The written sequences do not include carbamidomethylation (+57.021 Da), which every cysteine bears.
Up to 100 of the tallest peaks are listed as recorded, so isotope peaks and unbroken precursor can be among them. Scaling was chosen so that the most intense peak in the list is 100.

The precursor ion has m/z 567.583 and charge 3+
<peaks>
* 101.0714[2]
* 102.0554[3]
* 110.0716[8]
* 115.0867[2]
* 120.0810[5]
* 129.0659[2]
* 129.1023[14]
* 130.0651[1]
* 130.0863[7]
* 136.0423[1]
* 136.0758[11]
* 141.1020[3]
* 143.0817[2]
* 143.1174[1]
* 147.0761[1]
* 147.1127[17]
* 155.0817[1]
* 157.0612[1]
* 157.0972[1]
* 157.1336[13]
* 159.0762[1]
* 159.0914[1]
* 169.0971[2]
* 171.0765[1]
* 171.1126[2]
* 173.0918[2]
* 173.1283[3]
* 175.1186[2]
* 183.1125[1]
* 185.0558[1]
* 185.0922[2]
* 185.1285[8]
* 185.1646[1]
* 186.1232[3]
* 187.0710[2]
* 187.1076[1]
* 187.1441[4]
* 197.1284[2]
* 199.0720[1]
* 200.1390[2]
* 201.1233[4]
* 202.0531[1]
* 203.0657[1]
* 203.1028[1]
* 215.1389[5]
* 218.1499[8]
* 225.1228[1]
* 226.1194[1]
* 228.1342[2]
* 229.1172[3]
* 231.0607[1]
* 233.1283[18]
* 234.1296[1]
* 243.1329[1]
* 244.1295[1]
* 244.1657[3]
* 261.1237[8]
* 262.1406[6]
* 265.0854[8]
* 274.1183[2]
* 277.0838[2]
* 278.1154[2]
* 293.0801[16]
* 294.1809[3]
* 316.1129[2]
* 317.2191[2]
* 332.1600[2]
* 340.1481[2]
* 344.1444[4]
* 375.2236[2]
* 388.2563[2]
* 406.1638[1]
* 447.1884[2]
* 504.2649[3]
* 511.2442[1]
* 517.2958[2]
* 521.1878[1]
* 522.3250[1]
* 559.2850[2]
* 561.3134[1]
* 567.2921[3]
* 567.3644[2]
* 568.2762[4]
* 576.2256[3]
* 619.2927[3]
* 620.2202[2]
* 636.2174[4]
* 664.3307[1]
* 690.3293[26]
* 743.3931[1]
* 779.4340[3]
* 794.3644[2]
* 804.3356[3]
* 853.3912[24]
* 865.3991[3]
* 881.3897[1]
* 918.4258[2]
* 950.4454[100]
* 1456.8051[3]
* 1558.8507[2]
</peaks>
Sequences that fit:
  M[+31.9898]EIDDLSSNM[+15.9949]EAVAK: 0.85
Mods: dioxidation on M1 and oxidation on M10 | Calculated monoisotopic mass: 1699.7281 Da | Explained intensity: 21% | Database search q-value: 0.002 | Precursor neutral mass: 1699.727 Da
Annotated peaks:
- Imm-E, 102.06
- y1-H2O, 129.10
- y1-NH3, 130.09
- a1, 136.04
- y1, 147.11
- y2-H2O, 200.14
- y2-NH3, 201.12
- y2, 218.15
- a2, 265.09
- b2, 293.08
- y3, 317.22
- y4, 388.26
- b3, 406.16
- y5, 517.30
- b4, 521.19
- b5, 636.22
- y6, 664.33
- y8, 865.40

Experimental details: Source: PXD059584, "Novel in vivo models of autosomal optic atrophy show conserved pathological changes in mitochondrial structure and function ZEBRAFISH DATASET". The biological source of the sample is Danio rerio. The study tests how loss of Opa1, the gene behind autosomal optic atrophy, affects mitochondrial proteins in vivo, using zebrafish opa1 crispant larvae. Heads of opa1 crispant and buffer-injected control larvae at about 123 hours post fertilisation were compared by label-free proteomics. Recorded for this sample: material: larval heads. The digesting enzyme was trypsin. Instrument for these spectra: Q Exactive. Where isotope peaks gave a fragment's charge, it was converted to its singly charged m/z.